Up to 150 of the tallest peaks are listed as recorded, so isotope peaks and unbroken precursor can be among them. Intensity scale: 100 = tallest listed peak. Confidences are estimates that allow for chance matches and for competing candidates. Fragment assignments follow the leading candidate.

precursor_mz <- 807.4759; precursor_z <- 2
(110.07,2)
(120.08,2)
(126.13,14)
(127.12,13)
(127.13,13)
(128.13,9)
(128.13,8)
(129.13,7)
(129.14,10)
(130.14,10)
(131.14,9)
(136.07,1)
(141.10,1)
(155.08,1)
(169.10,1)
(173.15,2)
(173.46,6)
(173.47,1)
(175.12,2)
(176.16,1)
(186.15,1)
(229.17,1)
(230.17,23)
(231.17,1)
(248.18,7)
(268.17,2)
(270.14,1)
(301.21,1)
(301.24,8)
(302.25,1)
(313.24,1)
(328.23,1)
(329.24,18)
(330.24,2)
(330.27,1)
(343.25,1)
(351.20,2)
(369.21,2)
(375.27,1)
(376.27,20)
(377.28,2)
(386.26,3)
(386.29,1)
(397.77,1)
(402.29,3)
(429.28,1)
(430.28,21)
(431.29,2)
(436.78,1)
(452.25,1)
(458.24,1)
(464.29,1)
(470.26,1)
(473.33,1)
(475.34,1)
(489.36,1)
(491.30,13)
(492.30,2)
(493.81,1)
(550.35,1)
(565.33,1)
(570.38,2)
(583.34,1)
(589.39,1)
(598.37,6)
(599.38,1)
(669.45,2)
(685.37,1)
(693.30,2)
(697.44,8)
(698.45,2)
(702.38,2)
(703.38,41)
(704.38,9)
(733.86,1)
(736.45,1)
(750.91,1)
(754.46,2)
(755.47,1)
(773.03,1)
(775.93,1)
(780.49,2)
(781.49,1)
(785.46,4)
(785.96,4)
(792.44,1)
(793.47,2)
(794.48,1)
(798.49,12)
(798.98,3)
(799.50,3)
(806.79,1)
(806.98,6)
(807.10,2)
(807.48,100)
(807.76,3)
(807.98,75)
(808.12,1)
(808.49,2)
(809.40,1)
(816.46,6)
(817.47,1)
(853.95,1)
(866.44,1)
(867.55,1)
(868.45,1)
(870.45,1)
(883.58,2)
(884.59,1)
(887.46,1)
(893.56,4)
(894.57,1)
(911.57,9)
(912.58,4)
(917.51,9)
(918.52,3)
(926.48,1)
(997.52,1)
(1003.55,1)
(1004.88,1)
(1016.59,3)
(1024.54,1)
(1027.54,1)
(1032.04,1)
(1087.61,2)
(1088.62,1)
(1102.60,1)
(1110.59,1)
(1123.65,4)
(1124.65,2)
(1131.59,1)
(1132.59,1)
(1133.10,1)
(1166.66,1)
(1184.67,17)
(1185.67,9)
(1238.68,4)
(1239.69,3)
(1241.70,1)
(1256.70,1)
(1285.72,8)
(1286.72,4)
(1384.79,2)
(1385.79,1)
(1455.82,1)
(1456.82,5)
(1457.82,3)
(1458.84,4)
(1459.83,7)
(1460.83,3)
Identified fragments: 126.13 [reporter ion], 127.12 [reporter ion], 127.13 [reporter ion], 128.13 [reporter ion], 128.13 [reporter ion], 129.13 [reporter ion], 129.14 [reporter ion], 130.14 [reporter ion], 131.14 [reporter ion], 141.10 [internal PA-CO], 169.10 [internal PA], 230.17 [intact tag], 231.17 [intact tag isotope], 268.17 [internal PAV], 270.14 [internal TPA], 301.24 [a_1], 302.25 [a_1 isotope], 329.24 [b_1], 330.24 [b_1 isotope], 369.21 [internal TPAV], 376.27 [y_1], 377.28 [y_1 isotope], 402.29 [a_2], 430.28 [b_2], 431.29 [b_2 isotope], 491.30 [y_2], 492.30 [y_2 isotope], 570.38 [a_4], 598.37 [b_4], 599.38 [b_4 isotope], 669.45 [a_5], 685.37 [y_4-H2O], 697.44 [b_5], 698.45 [b_5 isotope], 703.38 [y_4], 704.38 [y_4 isotope], 798.49 [b_6], 799.50 [b_6 isotope], 807.48 [parent++], 807.98 [parent++ isotope], 816.46 [y_5], 817.47 [y_5 isotope], 883.58 [a_7], 884.59 [a_7 isotope], 893.56 [b_7-H2O], 894.57 [b_7-H2O isotope], 911.57 [b_7], 912.58 [b_7 isotope], 917.51 [y_6], 918.52 [y_6 isotope], 1016.59 [y_7], 1087.61 [y_8], 1088.62 [y_8 isotope], 1123.65 [b_9], 1124.65 [b_9 isotope], 1166.66 [y_9-H2O], 1184.67 [y_9], 1185.67 [y_9 isotope], 1238.68 [b_10], 1239.69 [b_10 isotope], 1285.72 [y_10], 1286.72 [y_10 isotope]
Best candidate: [TMT6plex]-VTPAVTIPDDK[TMT6plex]
Match confidence: firm
Mods: a TMT 6/10/11-plex tag on the N-terminus and a TMT 6/10/11-plex tag on K11 | Calculated mass: 1612.9442 Da | Protein's organism: Chaetomium thermophilum

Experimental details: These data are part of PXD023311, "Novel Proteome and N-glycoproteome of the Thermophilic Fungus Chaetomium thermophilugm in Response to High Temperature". The sample under study is from Thermochaetoides thermophila. Conditions of this sample: strain: CGMCC 3.17990; material: mycelium; medium: CCM medium; time: 3 days growth; temperature: 30, 50 and 55 °C mixed in one TMT set; fraction: 17. Protease: trypsin. Mass spectrometer: Q Exactive Plus. Fragmentation method: HCD.